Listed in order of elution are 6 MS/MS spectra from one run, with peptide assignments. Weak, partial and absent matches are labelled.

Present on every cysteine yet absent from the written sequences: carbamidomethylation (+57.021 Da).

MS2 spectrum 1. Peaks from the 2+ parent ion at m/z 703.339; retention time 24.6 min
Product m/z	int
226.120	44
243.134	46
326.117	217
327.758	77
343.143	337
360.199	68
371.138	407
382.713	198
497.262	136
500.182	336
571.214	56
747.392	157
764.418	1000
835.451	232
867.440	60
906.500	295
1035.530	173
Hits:
- CN[Ammonia-loss]IEAAPGIHGQR (0.75)
Fragment matches:
764.418 → y7
371.138 → b3
343.143 → a3
500.182 → b4
906.500 → y9
835.451 → y8
382.713 → y7++
1035.530 → y10
747.392 → y7-NH3
497.262 → y4
360.199 → y3
571.214 → b5
243.134 → internal IE
226.120 → internal APG

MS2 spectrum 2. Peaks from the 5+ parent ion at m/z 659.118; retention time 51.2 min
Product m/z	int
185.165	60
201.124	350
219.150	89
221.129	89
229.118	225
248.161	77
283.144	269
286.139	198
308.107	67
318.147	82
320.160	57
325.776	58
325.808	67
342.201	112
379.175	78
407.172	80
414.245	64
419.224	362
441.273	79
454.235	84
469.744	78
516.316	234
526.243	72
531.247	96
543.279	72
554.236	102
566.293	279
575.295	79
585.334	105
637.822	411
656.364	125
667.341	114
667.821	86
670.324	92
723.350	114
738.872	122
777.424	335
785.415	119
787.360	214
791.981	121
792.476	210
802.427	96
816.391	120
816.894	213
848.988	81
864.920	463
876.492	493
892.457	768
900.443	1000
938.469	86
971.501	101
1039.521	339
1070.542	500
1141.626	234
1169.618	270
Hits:
- ISRMEAEDLGIYFCSQTTHVPWTFGGGTK selected as M+3 (0.60)
Fragment matches:
419.224 → y5
201.124 → b2
566.293 → y6
667.341 → y7
248.161 → y2

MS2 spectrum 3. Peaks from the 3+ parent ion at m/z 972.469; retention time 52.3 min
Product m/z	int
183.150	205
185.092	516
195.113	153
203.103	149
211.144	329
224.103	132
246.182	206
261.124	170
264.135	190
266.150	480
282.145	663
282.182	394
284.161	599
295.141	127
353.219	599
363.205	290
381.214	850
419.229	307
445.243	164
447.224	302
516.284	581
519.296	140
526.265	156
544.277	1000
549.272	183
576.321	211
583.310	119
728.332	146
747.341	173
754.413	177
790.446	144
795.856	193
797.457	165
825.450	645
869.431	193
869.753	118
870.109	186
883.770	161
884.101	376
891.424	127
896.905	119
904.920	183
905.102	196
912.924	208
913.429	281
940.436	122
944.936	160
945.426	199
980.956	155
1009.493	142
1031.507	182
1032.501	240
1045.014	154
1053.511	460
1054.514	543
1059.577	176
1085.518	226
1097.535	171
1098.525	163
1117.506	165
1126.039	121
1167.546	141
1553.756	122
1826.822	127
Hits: no peptide assigned

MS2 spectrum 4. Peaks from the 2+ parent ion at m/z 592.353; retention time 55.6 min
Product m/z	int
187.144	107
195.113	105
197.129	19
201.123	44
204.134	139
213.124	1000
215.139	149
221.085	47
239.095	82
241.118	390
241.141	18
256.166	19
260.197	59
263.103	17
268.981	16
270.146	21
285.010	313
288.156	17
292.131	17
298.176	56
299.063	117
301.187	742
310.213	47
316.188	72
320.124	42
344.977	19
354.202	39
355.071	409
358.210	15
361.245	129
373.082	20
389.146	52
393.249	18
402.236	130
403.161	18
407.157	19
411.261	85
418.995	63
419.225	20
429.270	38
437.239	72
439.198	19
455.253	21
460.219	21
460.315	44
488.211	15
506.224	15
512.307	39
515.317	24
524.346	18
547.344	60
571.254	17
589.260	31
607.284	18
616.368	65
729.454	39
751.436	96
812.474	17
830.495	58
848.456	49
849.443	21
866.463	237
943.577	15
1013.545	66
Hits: no confident match

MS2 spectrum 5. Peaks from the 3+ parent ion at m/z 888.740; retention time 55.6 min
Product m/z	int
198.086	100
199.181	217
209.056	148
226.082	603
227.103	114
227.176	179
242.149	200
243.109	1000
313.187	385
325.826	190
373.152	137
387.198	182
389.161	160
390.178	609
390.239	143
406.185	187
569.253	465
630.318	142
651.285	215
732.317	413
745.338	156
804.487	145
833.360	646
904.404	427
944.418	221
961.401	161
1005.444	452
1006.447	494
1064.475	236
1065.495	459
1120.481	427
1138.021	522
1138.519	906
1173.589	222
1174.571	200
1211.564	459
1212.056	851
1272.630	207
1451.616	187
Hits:
- NQFFLQLNSVTTEDTATYYCAR with a sodium ion in place of a proton (+21.982 Da) (unlocalised) (0.40)
Fragment matches:
243.109 → b2
1138.519 → y19++ 13C
1212.056 → y20++ 13C
833.360 → y6
390.178 → b3
226.082 → b2-NH3
1138.021 → y19++
1006.447 → y8 13C
569.253 → y4
1211.564 → y20++
1005.444 → y8
904.404 → y7
1120.481 → y9
732.317 → y5
1064.475 → y18++
1173.589 → b10-H2O
242.149 → internal LQ
1174.571 → b10-NH3
406.185 → y3
389.161 → y3-NH3
373.152 → b3-NH3

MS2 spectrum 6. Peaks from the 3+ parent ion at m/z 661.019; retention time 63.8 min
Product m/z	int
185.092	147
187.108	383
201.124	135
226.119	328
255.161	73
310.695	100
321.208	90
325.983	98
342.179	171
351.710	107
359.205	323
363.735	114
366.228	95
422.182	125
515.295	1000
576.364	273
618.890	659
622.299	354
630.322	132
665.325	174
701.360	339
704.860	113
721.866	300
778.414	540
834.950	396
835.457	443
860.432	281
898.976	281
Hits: unassigned

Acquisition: Proteins were subjected to digestion with trypsin. Run on Q Exactive, fragmented with HCD.